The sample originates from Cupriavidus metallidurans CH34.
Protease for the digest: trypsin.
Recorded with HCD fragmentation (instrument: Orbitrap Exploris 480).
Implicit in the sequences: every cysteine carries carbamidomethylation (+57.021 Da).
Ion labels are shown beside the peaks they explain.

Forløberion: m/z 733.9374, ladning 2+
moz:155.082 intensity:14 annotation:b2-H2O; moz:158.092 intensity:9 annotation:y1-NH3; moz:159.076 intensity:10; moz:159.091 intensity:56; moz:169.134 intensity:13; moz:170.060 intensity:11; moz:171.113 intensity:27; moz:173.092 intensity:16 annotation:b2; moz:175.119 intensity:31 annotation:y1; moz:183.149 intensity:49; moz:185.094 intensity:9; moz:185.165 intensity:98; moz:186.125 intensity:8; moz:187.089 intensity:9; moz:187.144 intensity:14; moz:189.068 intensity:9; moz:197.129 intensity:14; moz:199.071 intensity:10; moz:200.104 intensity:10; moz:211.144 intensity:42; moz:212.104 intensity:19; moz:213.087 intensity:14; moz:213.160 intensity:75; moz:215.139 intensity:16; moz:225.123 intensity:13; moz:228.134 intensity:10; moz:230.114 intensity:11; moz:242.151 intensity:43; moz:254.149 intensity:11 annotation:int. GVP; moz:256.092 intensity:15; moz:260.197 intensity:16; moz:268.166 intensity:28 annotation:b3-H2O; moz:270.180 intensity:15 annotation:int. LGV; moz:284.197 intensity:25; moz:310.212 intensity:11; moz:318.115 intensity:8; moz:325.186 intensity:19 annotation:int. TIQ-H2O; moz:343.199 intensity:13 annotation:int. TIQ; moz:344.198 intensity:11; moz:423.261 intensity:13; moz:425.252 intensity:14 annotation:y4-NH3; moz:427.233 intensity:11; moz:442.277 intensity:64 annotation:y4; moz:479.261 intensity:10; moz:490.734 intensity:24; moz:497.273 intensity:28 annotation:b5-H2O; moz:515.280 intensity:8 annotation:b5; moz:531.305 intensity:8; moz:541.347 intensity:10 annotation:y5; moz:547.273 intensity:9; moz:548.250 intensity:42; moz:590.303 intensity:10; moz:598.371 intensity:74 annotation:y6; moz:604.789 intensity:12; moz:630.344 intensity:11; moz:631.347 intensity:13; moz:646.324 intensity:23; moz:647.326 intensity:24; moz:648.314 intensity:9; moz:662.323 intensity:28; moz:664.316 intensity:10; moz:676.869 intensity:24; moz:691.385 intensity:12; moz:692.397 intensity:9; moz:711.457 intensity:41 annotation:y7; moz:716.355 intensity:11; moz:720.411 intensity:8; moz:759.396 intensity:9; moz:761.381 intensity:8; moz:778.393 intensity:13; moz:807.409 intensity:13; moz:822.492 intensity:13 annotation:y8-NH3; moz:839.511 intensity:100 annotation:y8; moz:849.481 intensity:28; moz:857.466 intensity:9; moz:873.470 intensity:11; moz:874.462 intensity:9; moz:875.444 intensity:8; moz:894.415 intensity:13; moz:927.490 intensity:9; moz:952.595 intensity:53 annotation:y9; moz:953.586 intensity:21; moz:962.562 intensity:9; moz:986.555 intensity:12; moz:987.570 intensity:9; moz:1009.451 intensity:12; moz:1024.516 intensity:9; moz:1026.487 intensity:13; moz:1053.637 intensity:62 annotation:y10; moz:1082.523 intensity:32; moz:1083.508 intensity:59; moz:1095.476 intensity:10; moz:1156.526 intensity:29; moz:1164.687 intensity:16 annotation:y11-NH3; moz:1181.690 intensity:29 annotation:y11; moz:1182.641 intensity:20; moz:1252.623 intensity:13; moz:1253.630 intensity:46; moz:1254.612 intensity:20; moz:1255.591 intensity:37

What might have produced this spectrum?
ATIQTIQLGVPVAR [99%]